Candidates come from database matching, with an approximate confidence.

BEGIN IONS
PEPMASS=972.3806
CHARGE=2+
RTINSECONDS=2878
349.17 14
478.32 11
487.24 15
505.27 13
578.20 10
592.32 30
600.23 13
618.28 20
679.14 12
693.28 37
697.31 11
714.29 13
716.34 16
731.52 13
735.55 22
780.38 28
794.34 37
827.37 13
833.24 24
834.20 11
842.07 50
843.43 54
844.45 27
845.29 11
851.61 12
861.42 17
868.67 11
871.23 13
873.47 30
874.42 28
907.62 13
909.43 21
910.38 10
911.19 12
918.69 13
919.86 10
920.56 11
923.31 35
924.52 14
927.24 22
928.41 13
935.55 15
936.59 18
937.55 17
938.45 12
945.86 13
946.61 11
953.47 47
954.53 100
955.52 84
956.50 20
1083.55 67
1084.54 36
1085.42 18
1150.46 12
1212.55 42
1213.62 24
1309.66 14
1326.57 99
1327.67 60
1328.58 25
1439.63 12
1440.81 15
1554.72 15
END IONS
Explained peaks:
y2 +C(pam)R: 349.17
y3 +E: 478.32
y4 +N: 592.32
y5 +T: 693.28
y6 +T: 794.34
y7 +E: 923.31
y8 +C(cam): 1083.55
y9 +E: 1212.55
y10 +N: 1326.57
y11 +I: 1439.63
y12 +D: 1554.72
y13++ +Q: 842.07
b4: 505.27
b5 +I: 618.28
b7 +NE: 861.42
b9 +C(cam)E: 1150.46
b4-H2O: 487.24
b5-H2O: 600.23
b6-H2O: 714.29
b7-H2O: 843.43
b7-H2O 13C: 844.45
y8 13C: 1084.54
y9 13C: 1213.62
y10 13C: 1327.67
Likeliest peptide: TC(cam)QDINEC(cam)ETTNEC(pam)R
Confidence in the match: 75%
Observed mass: 1942.747 Da

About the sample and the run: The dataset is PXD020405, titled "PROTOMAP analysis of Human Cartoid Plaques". The sample originates from Homo sapiens. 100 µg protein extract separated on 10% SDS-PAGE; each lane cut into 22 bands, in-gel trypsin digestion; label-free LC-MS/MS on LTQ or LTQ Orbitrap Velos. Recorded for this sample: material: carotid atherosclerotic plaque tissue; clinical group: carotid atherosclerosis; method: SDS-PAGE in-gel tryptic digest, label-free LC-MS/MS; fraction: gel band 11. Proteins were digested with trypsin. Fragmentation method: CID. Fragment m/z values are accurate only to about 0.5.